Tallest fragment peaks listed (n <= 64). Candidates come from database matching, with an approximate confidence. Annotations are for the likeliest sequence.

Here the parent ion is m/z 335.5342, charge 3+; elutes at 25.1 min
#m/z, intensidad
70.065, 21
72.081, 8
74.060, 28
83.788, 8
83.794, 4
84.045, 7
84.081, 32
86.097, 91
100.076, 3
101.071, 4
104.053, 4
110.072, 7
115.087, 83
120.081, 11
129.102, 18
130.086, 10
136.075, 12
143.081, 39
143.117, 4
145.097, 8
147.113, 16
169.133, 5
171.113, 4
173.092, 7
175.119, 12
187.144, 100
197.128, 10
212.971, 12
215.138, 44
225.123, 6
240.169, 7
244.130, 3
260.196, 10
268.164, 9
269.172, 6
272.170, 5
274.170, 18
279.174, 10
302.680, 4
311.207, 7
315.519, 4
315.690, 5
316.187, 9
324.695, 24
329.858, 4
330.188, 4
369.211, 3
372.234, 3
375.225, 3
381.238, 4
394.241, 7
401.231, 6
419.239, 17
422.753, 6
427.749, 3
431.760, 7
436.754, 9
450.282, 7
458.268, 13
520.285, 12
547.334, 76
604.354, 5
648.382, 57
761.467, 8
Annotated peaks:
  147.113 y1
  74.060 y1++
  450.282 y3
  547.334 y4
  274.170 y4++
  648.382 y5
  324.695 y5++
  761.467 y6
  381.238 y6++
  431.760 y7++
  143.081 b2
  244.130 b3
  129.102 y1-H2O
  130.086 y1-NH3
  315.690 y5-H2O++
  372.234 y6-H2O++
  422.753 y7-H2O++
  115.087 a2
  329.858 precursor-NH3+++
  145.097 int AT-CO
  173.092 int AT
  187.144 int TI-CO
  197.128 int TI-H2O
  215.138 int TI
  316.187 int TIT
  401.231 int PFR
  70.065 imm(P)
  84.081 imm(K-NH3)
  86.097 imm(L/I)
  120.081 imm(F)
Best hit: AATITPFRK
Chance of being right: 0.99
PTMs: none
Elemental formula: C46H77N13O12
Mass error: -0.7 ppm
Cleavages seen: 6 of 8
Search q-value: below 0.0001
From protein: NAD(P) transhydrogenase, mitochondrial (NNT, P11024)
Observed mass: 1003.581 Da
Residues the ladder does not order: F7-R8

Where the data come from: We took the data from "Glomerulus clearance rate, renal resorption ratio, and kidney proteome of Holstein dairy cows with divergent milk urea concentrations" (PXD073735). The origin of the sample is Bos taurus. Sample details: strain: German Holstein; material: kidney cortex and medulla; medium: total mixed ration, 15% crude protein. Protein digestion was performed with trypsin. Spectra were acquired on Q Exactive HF.